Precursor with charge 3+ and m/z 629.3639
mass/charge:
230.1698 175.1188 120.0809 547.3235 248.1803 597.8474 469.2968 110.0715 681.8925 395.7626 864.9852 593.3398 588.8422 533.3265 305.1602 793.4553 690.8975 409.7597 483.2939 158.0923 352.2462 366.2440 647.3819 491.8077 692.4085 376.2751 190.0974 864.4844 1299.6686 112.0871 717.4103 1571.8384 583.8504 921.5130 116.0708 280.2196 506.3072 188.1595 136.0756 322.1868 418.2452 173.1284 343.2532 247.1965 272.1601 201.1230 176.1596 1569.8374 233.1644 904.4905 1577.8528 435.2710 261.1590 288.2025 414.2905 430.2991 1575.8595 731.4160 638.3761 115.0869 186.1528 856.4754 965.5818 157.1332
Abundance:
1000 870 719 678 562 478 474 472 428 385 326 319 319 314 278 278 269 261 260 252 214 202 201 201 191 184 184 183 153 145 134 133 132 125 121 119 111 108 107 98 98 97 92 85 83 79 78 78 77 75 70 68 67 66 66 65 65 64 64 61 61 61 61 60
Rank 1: (tmt)-K(tmt)GSSFQTVSALFR
Estimated confidence: 0.99
Other possibilities: -
Modified residues: a TMT 6/10/11-plex tag on the N-terminus and a TMT 6/10/11-plex tag on K1 | Calculated monoisotopic mass: 1885.0827 Da | Share of listed intensity explained: 62% | Bonds covered: 11 of 12
Peak identities: {"112.0871": "R-17 immonium", "120.0809": "F immonium", "158.0923": "y1-17", "173.1284": "int TV-28", "175.1188": "y1", "201.1230": "int TV", "230.1698": "whole tag", "233.1644": "int LF-28", "261.1590": "int LF", "272.1601": "int SAL", "305.1602": "y2-17", "322.1868": "y2", "366.2440": "b3^2", "409.7597": "b4^2", "418.2452": "y3-17", "435.2710": "y3", "483.2939": "b5^2", "506.3072": "y4", "547.3235": "b6^2", "588.8422": "b7-18^2", "593.3398": "y5", "597.8474": "b7^2", "638.3761": "b8-18^2", "647.3819": "b8^2", "681.8925": "b9-18^2", "690.8975": "b9^2", "692.4085": "y6", "717.4103": "b10-18^2", "793.4553": "y7", "904.4905": "y8-17", "921.5130": "y8", "965.5818": "b5", "1299.6686": "y12"}

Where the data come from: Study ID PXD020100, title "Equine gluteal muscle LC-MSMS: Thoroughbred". This sample is of Equus caballus origin. The study asks which muscle proteins and pathways underlie susceptibility to recurrent exertional rhabdomyolysis in Thoroughbred racehorses. Gluteus medius biopsies from race-trained mares taken after exercise were compared between healthy controls and RER-susceptible horses (between episodes) by TMT-labelled quantitative proteomics; dantrolene-treated susceptible horses were studied by RNA-seq. The single deposited run is a merged TMT11 multiplex containing all samples. Conditions of this sample: strain: Thoroughbred; material: gluteus medius muscle; mixed groups: 5 RER-susceptible and 5 control horses in one TMT11 multiplex. Digested with trypsin. Acquisition was done on Q Exactive HF.